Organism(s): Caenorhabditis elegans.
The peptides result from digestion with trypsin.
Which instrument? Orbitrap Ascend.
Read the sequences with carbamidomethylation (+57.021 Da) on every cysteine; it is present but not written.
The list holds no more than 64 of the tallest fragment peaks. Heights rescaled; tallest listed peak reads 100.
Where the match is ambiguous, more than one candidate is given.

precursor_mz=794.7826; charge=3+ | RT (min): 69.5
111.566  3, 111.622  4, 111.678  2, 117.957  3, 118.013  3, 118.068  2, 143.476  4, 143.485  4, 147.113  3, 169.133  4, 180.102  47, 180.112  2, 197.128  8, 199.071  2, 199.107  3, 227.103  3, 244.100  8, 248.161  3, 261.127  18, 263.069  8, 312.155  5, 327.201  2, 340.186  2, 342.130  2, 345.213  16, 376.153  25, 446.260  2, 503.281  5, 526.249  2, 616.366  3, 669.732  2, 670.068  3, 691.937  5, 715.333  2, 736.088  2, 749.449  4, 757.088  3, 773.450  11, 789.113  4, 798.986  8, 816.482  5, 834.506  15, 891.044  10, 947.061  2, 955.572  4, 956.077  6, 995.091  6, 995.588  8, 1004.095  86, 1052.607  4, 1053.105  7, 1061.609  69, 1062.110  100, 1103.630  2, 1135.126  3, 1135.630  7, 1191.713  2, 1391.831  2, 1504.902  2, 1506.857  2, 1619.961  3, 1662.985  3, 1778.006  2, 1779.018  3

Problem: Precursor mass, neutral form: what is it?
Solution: 2381.326 Da, the result of (m/z minus 1.00728) times 3.

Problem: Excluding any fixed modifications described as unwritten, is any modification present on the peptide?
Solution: Affirmative: oxidation on M2.

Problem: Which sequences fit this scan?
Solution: LM(+15.99)DPELAVDALRIISILGTPTK - 99%

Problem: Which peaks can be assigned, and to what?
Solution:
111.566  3 n/a, 111.622  4 n/a, 111.678  2 n/a, 117.957  3 n/a, 118.013  3 n/a, 118.068  2 n/a, 143.476  4 n/a, 143.485  4 n/a, 147.113  3 y1, 169.133  4 n/a, 180.102  47 n/a, 180.112  2 n/a, 197.128  8 b2-CH4SO, 199.071  2 n/a, 199.107  3 TP internal, 227.103  3 PE internal, 244.100  8 n/a, 248.161  3 y2, 261.127  18 b2, 263.069  8 M(+15.99)D internal, 312.155  5 b3-CH4SO, 327.201  2 y3-H2O, 340.186  2 PEL internal, 342.130  2 DPE internal, 345.213  16 y3, 376.153  25 b3, 446.260  2 y4, 503.281  5 y5, 526.249  2 n/a, 616.366  3 y6, 669.732  2 y19+++, 670.068  3 y19+++ isotope, 691.937  5 y13++, 715.333  2 b6, 736.088  2 n/a, 749.449  4 y14++, 757.088  3 y21+++, 773.450  11 precursor-CH4SO+++, 789.113  4 precursor-NH3+++, 798.986  8 y15++, 816.482  5 y8, 834.506  15 y16++, 891.044  10 y17++, 947.061  2 y18-NH3++, 955.572  4 y18++, 956.077  6 y18++ isotope, 995.091  6 y19-H2O++, 995.588  8 y19-NH3++, 1004.095  86 y19++, 1052.607  4 y20-H2O++, 1053.105  7 y20-H2O++ isotope, 1061.609  69 y20++, 1062.110  100 y20++ isotope, 1103.630  2 n/a, 1135.126  3 y21++, 1135.630  7 y21++ isotope, 1191.713  2 n/a, 1391.831  2 n/a, 1504.902  2 n/a, 1506.857  2 n/a, 1619.961  3 n/a, 1662.985  3 n/a, 1778.006  2 n/a, 1779.018  3 n/a